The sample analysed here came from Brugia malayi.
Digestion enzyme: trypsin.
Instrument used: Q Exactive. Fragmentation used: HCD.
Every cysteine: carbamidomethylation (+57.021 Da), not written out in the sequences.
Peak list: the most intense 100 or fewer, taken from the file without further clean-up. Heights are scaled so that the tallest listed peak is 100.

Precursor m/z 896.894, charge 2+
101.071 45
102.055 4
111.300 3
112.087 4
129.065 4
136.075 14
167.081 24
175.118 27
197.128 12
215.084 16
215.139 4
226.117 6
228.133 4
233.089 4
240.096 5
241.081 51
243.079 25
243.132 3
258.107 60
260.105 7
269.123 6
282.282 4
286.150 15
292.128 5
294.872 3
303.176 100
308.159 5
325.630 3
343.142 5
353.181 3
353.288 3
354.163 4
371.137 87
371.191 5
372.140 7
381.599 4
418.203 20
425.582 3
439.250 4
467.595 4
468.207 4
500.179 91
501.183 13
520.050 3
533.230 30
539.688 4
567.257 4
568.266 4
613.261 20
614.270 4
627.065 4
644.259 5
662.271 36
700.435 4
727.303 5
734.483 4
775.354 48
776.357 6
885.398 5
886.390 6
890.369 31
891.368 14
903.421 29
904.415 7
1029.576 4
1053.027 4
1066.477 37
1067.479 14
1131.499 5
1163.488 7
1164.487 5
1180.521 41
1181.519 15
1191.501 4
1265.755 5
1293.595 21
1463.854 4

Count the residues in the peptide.
The peptide has 14 residues.

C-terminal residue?
Arginine (R).

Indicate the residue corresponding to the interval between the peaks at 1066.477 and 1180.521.
For a gap of 114.044, the match is asparagine (N), with residue mass 114.043.

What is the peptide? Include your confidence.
{"(-17.03)-QMQELNYQLEDDQR": 0.99}

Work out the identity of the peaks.
101.07: Q immonium
102.06: E immonium
112.09: R-NH3 immonium
136.08: Y immonium
175.12: y1
215.08: a2
215.14: EL-CO internal
228.13: LN internal
240.10: QE-H2O internal
243.08: b2
243.13: EL internal
258.11: QE internal
260.11: MQ internal
286.15: y2-NH3
292.13: YQ internal
303.18: y2
343.14: a3
353.18: QEL-H2O internal
371.14: b3
371.19: QEL internal
372.14: b3 iso1
418.20: y3
500.18: b4
501.18: b4 iso1
533.23: y4
613.26: b5
614.27: b5 iso1
644.26: y5-H2O
662.27: y5
727.30: b6
775.35: y6
776.36: y6 iso1
885.40: y7-H2O
886.39: y7-NH3
890.37: b7
891.37: b7 iso1
903.42: y7
1066.48: y8
1067.48: y8 iso1
1131.50: b9
1163.49: y9-NH3
1164.49: y9-NH3 iso1
1180.52: y9
1181.52: y9 iso1
1293.60: y10

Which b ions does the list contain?
b2, b3, b4, b5, b6, b7 and b9.

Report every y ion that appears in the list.
y1, y2, y3, y4, y5, y6, y7, y8, y9 and y10.

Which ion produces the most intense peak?
At m/z 303.176: y2, corresponding to the last 2 residues (QR), charge 1+.

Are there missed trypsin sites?
Missed sites: 0.